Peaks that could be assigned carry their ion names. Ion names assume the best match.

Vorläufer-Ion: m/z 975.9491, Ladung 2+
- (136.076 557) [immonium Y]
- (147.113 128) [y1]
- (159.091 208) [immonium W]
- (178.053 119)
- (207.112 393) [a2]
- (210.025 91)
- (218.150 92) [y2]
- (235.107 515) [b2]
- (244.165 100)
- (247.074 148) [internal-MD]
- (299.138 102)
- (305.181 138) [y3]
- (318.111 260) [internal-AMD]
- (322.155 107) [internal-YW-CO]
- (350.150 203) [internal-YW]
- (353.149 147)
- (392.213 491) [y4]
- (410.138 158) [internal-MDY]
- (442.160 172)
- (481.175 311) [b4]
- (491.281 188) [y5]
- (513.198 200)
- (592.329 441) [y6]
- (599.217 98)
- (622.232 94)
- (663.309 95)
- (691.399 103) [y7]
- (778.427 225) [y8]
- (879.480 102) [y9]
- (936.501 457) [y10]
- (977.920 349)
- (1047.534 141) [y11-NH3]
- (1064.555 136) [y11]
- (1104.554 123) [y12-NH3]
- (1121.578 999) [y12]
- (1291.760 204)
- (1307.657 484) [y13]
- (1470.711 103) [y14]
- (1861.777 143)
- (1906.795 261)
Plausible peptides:
1. YAMDYWGQGTSVTVSSAK - 0.99
Precursor mass error: +0.4 ppm | Intensity explained: 77% | Backbone bonds with an ion: 15 of 17 | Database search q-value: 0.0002 | Peptide ends: one end was not made by the enzyme | Order taken from the database: Y1-A2, M3-D4

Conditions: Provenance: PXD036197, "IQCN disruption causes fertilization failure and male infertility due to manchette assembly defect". Derived from Mus musculus. The study examines how loss of the IQ-motif protein IQCN causes sperm head defects and fertilization failure. Calmodulin was immunoprecipitated from testes of wild-type and Iqcn knockout mice (two per group) and co-precipitated proteins were quantified label-free by LC-MS to find calmodulin-binding proteins altered by IQCN loss. Cleaved with trypsin. The data come from Q Exactive HF. These are deconvoluted peaks, so an ion of higher charge, the precursor included, can appear at its 1+ m/z.